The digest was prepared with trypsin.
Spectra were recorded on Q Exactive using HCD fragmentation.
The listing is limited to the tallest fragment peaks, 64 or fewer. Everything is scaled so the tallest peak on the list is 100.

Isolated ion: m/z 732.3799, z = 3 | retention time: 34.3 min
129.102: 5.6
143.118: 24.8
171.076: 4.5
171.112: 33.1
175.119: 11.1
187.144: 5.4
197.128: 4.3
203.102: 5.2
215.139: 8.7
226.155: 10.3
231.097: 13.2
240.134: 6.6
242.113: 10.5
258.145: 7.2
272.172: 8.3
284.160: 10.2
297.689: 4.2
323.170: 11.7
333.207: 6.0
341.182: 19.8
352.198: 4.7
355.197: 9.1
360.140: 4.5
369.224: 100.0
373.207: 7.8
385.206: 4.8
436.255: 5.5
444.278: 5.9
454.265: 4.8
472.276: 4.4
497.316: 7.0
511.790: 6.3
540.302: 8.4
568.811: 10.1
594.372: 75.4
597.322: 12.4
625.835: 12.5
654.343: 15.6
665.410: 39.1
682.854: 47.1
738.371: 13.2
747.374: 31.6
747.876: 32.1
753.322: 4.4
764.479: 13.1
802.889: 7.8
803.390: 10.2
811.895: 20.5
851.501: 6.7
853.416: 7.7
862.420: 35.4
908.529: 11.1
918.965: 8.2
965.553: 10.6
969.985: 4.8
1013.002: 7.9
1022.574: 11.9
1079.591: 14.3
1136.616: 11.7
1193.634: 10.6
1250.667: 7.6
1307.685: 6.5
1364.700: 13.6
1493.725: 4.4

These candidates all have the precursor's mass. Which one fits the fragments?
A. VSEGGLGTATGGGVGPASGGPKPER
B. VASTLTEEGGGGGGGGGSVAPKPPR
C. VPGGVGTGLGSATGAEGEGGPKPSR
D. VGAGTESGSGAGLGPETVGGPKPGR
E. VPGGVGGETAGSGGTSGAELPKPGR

B, i.e. VASTLTEEGGGGGGGGGSVAPKPPR. The number of matched b and y ions is 2 for A, 34 for B, 3 for C, 1 for D and 2 for E.

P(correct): 0.90
Peak labels:
a(2)	143.12
b(2)	171.11
y(1)	175.12
int(TL-28)	187.14
int(TL-18)	197.13
int(TE-28)	203.10
int(TL)	215.14
int(PK)	226.16
int(TE)	231.10
b(3)-18	240.13
b(3)	258.15
y(2)	272.17
y(5)^2+	297.69
y(6)^2+	333.21
b(4)-18	341.18
y(3)-17	352.20
int(SVAP)	355.20
int(TEE)	360.14
y(3)	369.22
int(ASTL)	373.21
a(5)	444.28
b(5)-18	454.27
b(5)	472.28
y(4)	497.32
y(11)^2+	511.79
y(12)^2+	540.30
y(13)^2+	568.81
y(5)	594.37
y(14)^2+	597.32
y(15)^2+	625.84
y(16)^2+	654.34
y(6)	665.41
y(17)^2+	682.85
y(18)-18^2+	738.37
y(18)^2+	747.37
y(18)^2+ iso1	747.88
y(7)	764.48
y(19)-18^2+	802.89
y(19)-17^2+	803.39
y(19)^2+	811.90
y(8)	851.50
y(20)-18^2+	853.42
y(20)^2+	862.42
y(9)	908.53
y(21)^2+	918.97
y(10)	965.55
y(23)^2+	1013.00
y(11)	1022.57
y(12)	1079.59
y(13)	1136.62
y(14)	1193.63
y(15)	1250.67
y(16)	1307.69
y(17)	1364.70